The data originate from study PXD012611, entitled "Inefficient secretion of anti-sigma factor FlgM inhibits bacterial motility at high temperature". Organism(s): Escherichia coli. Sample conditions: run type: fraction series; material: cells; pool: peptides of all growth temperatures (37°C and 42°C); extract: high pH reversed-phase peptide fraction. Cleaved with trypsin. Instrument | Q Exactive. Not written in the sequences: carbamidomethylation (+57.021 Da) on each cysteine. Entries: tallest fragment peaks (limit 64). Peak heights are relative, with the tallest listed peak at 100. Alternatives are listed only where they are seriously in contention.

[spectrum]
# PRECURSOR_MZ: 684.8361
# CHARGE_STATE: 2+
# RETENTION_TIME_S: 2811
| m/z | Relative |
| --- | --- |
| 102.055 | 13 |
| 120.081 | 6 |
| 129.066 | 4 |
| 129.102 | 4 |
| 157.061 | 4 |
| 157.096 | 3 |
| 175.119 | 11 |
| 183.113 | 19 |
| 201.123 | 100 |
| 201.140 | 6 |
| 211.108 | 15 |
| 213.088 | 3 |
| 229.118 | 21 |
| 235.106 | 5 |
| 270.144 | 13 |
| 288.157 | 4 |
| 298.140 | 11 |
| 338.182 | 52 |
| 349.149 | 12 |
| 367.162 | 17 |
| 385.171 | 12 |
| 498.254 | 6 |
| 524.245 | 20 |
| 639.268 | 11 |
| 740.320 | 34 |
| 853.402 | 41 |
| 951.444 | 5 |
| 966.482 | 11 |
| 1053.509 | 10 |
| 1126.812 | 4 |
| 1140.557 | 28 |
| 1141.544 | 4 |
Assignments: y1 (175.119); y2 (338.182); y4 (524.245); y5 (639.268); y6 (740.320); y7 (853.402); y8 (966.482); y9 (1053.509); y10 (1140.557); b2 (229.118); b2-H2O (211.108); b3-H2O (298.140); b4-H2O (385.171); b5-H2O (498.254); a1 (102.055); a2 (201.123); a3 (288.157)
ID: EVSSLLTDADYR (99%)
Molecular formula: C58H93N15O23; Theoretical neutral mass: 1367.6569 Da; Precursor error: +0.6 ppm; Intensity explained: 79%; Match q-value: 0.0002; Protein match: 3-deoxy-D-manno-octulosonic acid transferase (waaA, P0AC77); Protein's organism: Escherichia coli; Residues the ladder does not order: E1-V2, A9-D10